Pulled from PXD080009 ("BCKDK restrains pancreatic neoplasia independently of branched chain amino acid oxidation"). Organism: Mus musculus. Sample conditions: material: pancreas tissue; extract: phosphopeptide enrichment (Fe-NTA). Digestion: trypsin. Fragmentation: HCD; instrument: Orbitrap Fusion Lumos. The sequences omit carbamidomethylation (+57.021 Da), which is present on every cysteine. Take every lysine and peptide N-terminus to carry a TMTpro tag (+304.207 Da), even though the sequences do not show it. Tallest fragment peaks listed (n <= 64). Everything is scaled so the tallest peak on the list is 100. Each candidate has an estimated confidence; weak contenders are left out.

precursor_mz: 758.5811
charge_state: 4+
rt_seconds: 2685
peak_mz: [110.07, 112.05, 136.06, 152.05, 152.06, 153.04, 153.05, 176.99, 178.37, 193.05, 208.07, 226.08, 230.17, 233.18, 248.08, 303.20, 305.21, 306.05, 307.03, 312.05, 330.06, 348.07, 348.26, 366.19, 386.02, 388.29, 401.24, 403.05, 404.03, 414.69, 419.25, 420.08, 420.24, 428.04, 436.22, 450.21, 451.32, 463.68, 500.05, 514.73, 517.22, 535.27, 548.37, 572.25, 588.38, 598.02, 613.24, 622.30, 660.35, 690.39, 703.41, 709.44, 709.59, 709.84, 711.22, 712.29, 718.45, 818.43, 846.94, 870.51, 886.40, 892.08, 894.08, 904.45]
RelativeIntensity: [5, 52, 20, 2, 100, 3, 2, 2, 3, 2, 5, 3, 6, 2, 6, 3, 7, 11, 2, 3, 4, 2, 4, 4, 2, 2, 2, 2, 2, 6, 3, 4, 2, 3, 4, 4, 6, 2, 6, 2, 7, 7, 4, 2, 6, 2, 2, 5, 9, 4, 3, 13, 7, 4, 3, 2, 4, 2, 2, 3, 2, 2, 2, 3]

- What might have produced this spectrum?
  DDSHS[+79.9663]AEDS[+79.9663]EDEKDDHK [high, 95%]

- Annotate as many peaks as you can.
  {"110.07": "imm H", "305.21": "intact tag", "414.69": "b5-H3PO4^2", "420.24": "b1", "450.21": "b6-H3PO4^2", "451.32": "y1", "463.68": "b5^2", "514.73": "b7-H3PO4^2", "535.27": "b2", "572.25": "b8-H3PO4^2", "588.38": "y2", "622.30": "b3", "690.39": "y6^2", "703.41": "y3", "818.43": "y4", "846.94": "y9-H3PO4^2", "904.45": "y10-H3PO4^2"}

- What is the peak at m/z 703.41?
  For m/z 703.41, the assignment is y3: the last 3 residues (DHK), charge 1+.

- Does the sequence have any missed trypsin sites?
  missed=1; after K13.

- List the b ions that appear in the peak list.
  b1, b2, b3 and b5.